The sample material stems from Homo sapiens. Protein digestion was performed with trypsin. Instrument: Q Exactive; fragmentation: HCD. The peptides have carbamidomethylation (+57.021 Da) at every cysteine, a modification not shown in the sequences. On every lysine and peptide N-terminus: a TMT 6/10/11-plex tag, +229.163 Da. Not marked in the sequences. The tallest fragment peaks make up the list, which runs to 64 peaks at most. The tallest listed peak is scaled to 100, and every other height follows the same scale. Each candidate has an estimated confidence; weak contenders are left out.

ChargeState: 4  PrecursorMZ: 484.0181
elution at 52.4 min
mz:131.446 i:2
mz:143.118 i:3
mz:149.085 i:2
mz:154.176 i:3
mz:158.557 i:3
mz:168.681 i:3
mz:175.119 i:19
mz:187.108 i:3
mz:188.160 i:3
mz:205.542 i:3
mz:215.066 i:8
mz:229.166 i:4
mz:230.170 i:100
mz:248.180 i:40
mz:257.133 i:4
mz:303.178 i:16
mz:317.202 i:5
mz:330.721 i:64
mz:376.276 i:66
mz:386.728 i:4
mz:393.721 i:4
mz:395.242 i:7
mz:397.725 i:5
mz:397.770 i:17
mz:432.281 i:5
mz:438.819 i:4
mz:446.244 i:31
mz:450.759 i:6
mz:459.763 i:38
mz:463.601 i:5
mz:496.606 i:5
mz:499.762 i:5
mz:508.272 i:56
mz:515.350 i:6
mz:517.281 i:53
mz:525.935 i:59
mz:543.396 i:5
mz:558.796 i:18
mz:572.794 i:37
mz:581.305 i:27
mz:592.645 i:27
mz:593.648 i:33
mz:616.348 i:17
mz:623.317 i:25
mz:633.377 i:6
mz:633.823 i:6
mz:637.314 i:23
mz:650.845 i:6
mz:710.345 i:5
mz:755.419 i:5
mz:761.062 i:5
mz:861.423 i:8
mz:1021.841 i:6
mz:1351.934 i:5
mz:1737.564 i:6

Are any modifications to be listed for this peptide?
Yes, list deamidation on Q9.

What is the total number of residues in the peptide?
12 residues in total.

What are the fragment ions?
y1 (376.28), y3 2+ (330.72), y4 2+ (395.24), y5 2+ (459.76), y7 2+ (581.31), y10 3+ (496.61), b1 (317.20), b2 (446.24), b3 (517.28), b4 (616.35), b5 2+ (386.73), b6 2+ (450.76), b7 2+ (508.27), b8 2+ (572.79), b9 2+ (637.31), y2-NH3 (515.35), y8-NH3 2+ (650.85), b5-NH3 (755.42), b7-NH3 2+ (499.76), intact tag (230.17)

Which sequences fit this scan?
  SEAVRQDEQ[Deamidated]QRK (prob. 98%)